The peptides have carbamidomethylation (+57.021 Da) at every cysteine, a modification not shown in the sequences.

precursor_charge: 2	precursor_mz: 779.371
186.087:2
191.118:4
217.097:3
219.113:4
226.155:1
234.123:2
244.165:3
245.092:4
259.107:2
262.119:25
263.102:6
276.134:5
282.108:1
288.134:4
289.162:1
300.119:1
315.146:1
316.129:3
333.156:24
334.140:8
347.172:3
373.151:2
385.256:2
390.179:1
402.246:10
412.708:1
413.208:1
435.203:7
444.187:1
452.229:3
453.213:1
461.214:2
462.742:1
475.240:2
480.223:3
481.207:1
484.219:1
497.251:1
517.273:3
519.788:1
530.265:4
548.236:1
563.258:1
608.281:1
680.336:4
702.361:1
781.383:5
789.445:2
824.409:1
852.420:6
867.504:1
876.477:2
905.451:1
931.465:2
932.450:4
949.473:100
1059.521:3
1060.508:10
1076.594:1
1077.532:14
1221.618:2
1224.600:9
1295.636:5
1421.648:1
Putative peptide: FNAFQPATYDLNR as its M+1 isotope, 65%; or FN(deam)AFQPATYDLNR, 25%
Protein match: ATP synthase subunit d, mitochondrial (CTHT_0014470, G0S1Q8); Location: 75-87; Species: Chaetomium thermophilum
Fragment assignments, taking the likeliest candidate:
186.087:2 internal NA
191.118:4 internal AF-CO
217.097:3 none
219.113:4 internal AF
226.155:1 none
234.123:2 a2
244.165:3 none
245.092:4 b2-NH3
259.107:2 none
262.119:25 b2
263.102:6 none
276.134:5 internal FQ
282.108:1 none
288.134:4 none
289.162:1 y2
300.119:1 none
315.146:1 b3-H2O
316.129:3 b3-NH3
333.156:24 b3
334.140:8 none
347.172:3 internal AFQ
373.151:2 none
385.256:2 none
390.179:1 none
402.246:10 y3
412.708:1 none
413.208:1 none
435.203:7 none
444.187:1 none
452.229:3 a4
453.213:1 none
461.214:2 internal NAFQ
462.742:1 none
475.240:2 y8++
480.223:3 b4
481.207:1 none
484.219:1 none
497.251:1 none
517.273:3 y4
519.788:1 none
530.265:4 y9-H2O++
548.236:1 internal PATYD
563.258:1 none
608.281:1 b5
680.336:4 y5
702.361:1 none
781.383:5 y6
789.445:2 none
824.409:1 none
852.420:6 y7
867.504:1 none
876.477:2 none
905.451:1 none
931.465:2 y8-H2O
932.450:4 y8-NH3
949.473:100 y8
1059.521:3 y9-H2O
1060.508:10 y9-NH3
1076.594:1 none
1077.532:14 y9
1221.618:2 none
1224.600:9 y10
1295.636:5 y11
1421.648:1 none

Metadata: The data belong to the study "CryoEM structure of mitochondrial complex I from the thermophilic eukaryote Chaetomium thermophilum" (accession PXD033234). The specimen is from Thermochaetoides thermophila. Sample conditions: material: purified mitochondrial complex I. The enzyme used for digestion was trypsin. The fragmentation method was HCD, and the measurements were made on Orbitrap Fusion Lumos.